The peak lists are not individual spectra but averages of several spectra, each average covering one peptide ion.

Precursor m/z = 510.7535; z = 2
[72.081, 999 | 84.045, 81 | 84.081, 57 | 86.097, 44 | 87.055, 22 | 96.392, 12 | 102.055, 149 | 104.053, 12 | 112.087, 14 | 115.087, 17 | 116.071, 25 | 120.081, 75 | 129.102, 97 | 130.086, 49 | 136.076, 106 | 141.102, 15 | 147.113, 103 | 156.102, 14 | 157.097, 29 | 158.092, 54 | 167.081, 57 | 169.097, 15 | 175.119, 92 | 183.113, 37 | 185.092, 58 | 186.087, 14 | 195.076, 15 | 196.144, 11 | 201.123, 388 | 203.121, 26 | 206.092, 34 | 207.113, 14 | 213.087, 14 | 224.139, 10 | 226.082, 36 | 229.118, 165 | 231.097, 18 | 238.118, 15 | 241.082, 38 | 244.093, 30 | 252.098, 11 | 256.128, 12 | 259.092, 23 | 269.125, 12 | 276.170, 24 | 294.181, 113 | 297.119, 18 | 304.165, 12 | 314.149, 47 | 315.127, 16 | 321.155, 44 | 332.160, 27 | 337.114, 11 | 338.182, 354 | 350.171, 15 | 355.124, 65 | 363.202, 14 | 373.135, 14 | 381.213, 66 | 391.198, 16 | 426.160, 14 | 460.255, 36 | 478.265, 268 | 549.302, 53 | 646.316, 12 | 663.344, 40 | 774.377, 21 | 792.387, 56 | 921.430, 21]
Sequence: VEENAPSFK
Estimated probability: 0.99
Other candidates: none
Chemical formula: C45H69N11O16 | Calculated monoisotopic mass: 1019.4924 Da | Matched intensity: 78% | Cleavages seen: 8 of 8
Matched peaks:
72.081,immonium V
201.123,a2
478.265,y4
229.118,b2
102.055,immonium E
294.181,y2
147.113,y1
129.102,y1-H2O
84.045,immonium E-H2O
120.081,immonium F
381.213,y3
355.124,int(EEN-H2O)
185.092,int(PS)
167.081,int(PS-H2O)
84.081,immonium K-NH3
792.387,y7
158.092,int(NA-CO)
549.302,y5
130.086,y1-NH3
314.149,int(PSF-H2O)
663.344,y6
241.082,int(EE-H2O)
460.255,y4-H2O
226.082,int(EN-H2O)
244.093,int(EN)
157.097,int(PS-CO)
332.160,int(PSF)
276.170,y2-H2O
259.092,int(EE)
87.055,immonium N
921.430,y8
774.377,y7-H2O
231.097,int(EE-CO)
297.119,int(ENA-H2O)
315.127,int(ENA)
238.118,int(APS-H2O)
169.097,int(AP)
141.102,int(AP-CO)
186.087,int(NA)
373.135,int(EEN)
363.202,y3-H2O
256.128,int(APS)
646.316,y6-NH3

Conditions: Organism: Escherichia coli. Fragmentation | HCD.